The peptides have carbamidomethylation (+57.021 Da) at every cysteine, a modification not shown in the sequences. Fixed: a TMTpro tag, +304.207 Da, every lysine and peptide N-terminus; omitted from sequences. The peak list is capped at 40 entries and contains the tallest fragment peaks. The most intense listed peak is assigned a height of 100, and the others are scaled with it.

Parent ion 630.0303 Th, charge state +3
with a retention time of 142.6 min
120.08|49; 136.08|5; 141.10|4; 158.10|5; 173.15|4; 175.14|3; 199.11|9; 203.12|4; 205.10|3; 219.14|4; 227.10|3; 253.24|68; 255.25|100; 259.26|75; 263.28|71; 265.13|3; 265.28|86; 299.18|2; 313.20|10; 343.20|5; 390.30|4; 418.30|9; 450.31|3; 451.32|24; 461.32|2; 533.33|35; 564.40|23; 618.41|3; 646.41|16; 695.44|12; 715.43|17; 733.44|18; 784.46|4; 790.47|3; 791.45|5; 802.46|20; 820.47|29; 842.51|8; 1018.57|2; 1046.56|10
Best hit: IDISSPEFMIK
ID confidence: high
Competing matches: none
Molecular formula: C74[13C]14H144N14[15N]4O24S
Precursor error: +1.0 ppm
Bond coverage: 9 of 10
Neutral mass: 1887.069 Da
Cleavage: one end was not made by the enzyme
Ions assigned:
120.08|49 <imm(F)>; 136.08|5 <n/a>; 141.10|4 <n/a>; 158.10|5 <n/a>; 173.15|4 <n/a>; 175.14|3 <n/a>; 199.11|9 <n/a>; 203.12|4 <n/a>; 205.10|3 <n/a>; 219.14|4 <n/a>; 227.10|3 <n/a>; 253.24|68 <n/a>; 255.25|100 <n/a>; 259.26|75 <n/a>; 263.28|71 <n/a>; 265.13|3 <n/a>; 265.28|86 <n/a>; 299.18|2 <n/a>; 313.20|10 <n/a>; 343.20|5 <n/a>; 390.30|4 <a1>; 418.30|9 <b1>; 450.31|3 <n/a>; 451.32|24 <y1>; 461.32|2 <n/a>; 533.33|35 <b2>; 564.40|23 <y2>; 618.41|3 <a3>; 646.41|16 <b3>; 695.44|12 <y3>; 715.43|17 <b4-H2O>; 733.44|18 <b4>; 784.46|4 <n/a>; 790.47|3 <n/a>; 791.45|5 <n/a>; 802.46|20 <b5-H2O>; 820.47|29 <b5>; 842.51|8 <y4>; 1018.57|2 <a7>; 1046.56|10 <b7>

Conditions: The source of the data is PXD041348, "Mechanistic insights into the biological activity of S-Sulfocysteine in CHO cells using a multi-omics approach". organism=Cricetulus griseus. Sample details: run type: fraction series; strain: CHO-K1 GS; material: cells; extract: tryptic peptides, high pH reversed-phase fraction; fraction: fraction 3. The proteins were cleaved with trypsin. Instrument for these spectra: timsTOF Pro.